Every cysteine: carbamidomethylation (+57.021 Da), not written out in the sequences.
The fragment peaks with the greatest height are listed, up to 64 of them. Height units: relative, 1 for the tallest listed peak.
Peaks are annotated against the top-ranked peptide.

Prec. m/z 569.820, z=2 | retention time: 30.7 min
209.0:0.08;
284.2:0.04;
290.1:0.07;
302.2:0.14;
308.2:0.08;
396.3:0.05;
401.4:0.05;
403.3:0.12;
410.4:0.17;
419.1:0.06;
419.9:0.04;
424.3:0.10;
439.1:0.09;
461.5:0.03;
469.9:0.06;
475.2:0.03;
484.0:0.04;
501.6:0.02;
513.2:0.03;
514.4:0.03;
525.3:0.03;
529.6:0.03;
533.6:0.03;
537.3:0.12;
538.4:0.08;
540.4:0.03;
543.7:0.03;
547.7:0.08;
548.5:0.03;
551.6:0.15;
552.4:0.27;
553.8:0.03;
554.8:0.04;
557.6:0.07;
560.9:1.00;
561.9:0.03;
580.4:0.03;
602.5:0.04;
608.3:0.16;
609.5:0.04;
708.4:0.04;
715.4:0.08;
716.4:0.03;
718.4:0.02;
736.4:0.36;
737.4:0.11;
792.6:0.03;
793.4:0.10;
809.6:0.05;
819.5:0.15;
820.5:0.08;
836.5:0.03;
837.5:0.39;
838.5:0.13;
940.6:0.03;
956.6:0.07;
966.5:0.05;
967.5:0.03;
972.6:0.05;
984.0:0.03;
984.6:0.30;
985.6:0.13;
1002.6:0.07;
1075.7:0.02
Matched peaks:
- y2 +FK[+8.0142], 302.2
- y3 +T, 403.3
- y5 +AQ, 602.5
- y6 +L, 715.4
- y8 +QE, 972.6
- b3 +R[+10.0083]QE, 424.3
- b4 +L, 537.3
- b5 +A, 608.3
- b6 +Q, 736.4
- b7 +T, 837.5
- b8 +F, 984.6
- y2-18, 284.2
- y4-18, 513.2
- b6-18, 718.4
- b7-18, 819.5
- b8-18, 966.5
- a3, 396.3
- parent-18(2+), 560.9
- b5 M+1, 609.5
- y6 M+1, 716.4
- b6 M+1, 737.4
- b7 M+1, 838.5
- b8 M+1, 985.6
Rank 1: R[+10.0083]QELAQTFK[+8.0142]
Certainty: 99%
Monoisotopic mass: 1137.6261 Da
Share of listed intensity explained: 60%
Backbone bonds with an ion: 7 of 8
Protein match: Aspartate--tRNA ligase (aspS, A6QHH2)
Position in protein: 137-145
Taxon: Staphylococcus aureus
Neutral mass: 1137.625 Da
Order not fixed by the main ion series: Q2-E3

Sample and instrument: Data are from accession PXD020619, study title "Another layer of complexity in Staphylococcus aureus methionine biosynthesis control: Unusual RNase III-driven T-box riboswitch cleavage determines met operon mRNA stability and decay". The sample was prepared from Staphylococcus aureus subsp. aureus str. Newman. Digest: trypsin. MS/MS fragmentation: CID. Low-resolution MS/MS; allow 0.5 m/z on fragment masses.